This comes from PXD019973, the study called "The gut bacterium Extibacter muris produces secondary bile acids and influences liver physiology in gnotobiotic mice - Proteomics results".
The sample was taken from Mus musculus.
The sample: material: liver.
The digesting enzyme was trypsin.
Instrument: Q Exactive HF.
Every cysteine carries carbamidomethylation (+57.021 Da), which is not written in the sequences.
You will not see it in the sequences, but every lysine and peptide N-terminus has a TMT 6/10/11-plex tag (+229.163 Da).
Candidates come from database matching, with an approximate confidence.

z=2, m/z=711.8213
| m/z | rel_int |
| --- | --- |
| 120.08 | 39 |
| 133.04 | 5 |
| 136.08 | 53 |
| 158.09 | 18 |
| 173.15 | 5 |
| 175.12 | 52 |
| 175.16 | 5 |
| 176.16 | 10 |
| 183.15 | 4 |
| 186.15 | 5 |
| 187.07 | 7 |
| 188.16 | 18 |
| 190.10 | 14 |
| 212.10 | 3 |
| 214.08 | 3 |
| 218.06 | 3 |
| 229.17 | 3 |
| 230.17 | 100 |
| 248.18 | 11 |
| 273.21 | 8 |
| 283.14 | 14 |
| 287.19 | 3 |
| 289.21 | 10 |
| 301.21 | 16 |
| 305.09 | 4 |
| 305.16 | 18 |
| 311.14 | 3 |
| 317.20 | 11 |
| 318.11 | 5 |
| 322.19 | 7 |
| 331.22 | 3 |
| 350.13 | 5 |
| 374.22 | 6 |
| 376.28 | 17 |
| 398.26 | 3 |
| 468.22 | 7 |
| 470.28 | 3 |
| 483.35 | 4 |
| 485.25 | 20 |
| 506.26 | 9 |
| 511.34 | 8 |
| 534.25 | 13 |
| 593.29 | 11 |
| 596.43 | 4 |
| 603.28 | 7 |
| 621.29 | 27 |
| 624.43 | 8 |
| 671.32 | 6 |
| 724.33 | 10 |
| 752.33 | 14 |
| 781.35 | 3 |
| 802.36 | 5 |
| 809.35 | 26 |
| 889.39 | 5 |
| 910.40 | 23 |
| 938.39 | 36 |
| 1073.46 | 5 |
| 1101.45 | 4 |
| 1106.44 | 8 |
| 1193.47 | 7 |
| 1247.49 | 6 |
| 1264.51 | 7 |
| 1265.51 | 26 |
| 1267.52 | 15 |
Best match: SGCSMGEYFR - 99%
Elemental formula: C57[13C]4H92N15[15N]O19S2 | Monoisotopic mass: 1421.6271 Da | Precursor mass error: +0.7 ppm | Intensity explained: 73% | Protein: ATP synthase F(1) complex subunit alpha, mitochondrial (Atp5f1a, Q03265) | Termini: one end was not made by the enzyme | Order taken from the database: none
Fragment assignments:
175.12,y1 +R
322.19,y2 +F
485.25,y3 +Y
671.32,y5 +GE
802.36,y6 +M
889.39,y7 +S
1106.44,y9 +GC
317.20,b1 +S
374.22,b2 +G
534.25,b3 +C
621.29,b4 +S
752.33,b5 +M
809.35,b6 +G
938.39,b7 +E
1101.45,b8 +Y
158.09,y1-NH3
305.16,y2-NH3
468.22,y3-NH3
603.28,b4-H2O
289.21,a1
506.26,a3
593.29,a4
724.33,a5
781.35,a6
910.40,a7
1073.46,a8
187.07,internal GE
218.06,internal GC
283.14,internal YF-CO
305.09,internal GCS
311.14,internal YF
318.11,internal MGE
350.13,internal GEY
120.08,immonium F
133.04,immonium C(cam)
136.08,immonium Y
230.17,intact tag